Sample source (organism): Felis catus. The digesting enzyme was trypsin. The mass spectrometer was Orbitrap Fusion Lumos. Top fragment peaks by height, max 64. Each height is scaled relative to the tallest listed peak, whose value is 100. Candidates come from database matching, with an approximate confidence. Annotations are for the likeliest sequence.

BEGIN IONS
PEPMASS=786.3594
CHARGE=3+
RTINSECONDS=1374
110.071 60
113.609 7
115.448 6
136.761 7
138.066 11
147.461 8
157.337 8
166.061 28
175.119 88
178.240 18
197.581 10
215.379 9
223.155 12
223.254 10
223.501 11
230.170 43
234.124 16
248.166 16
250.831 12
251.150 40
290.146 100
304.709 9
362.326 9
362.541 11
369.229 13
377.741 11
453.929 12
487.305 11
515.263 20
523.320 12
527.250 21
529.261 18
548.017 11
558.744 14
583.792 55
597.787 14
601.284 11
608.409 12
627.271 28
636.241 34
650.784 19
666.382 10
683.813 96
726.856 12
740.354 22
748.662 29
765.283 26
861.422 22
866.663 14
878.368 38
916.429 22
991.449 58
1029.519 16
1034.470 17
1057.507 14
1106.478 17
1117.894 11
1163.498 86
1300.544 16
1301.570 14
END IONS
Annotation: 290.15 (y2), 683.81 (b9^2), 175.12 (y1), 1163.50 (y10), 110.07 (Imm-H), 991.45 (y8), 230.17 (cleaved tag), 251.15 (b2), 878.37 (y7), 636.24 (y5), 748.66 (y16^3), 765.28 (y6), 861.42 (b12^2), 740.35 (b10^2), 650.78 (y11^2), 529.26 (b6^2), 1106.48 (y9), 1034.47 (b15^2), 1029.52 (a6), 597.79 (b7^2), 1057.51 (b6), 369.23 (b4^2), 223.16 (a2), 608.41 (b3), 487.31 (internal-K(tmt)E), 304.71 (b3^2)
Suggested sequence: IHK(tmt)EC(cam)C(cam)HGDLLEC(cam)ADDR (prob. 99%)
Mods: a TMT 6/10/11-plex tag on K3, carbamidomethylation on C5, carbamidomethylation on C6 and carbamidomethylation on C13 | Elemental formula: C92[13C]4H154N29[15N]O33S3 | Calculated mass: 2356.0561 Da | Error: +0.1 ppm | Intensity explained: 65%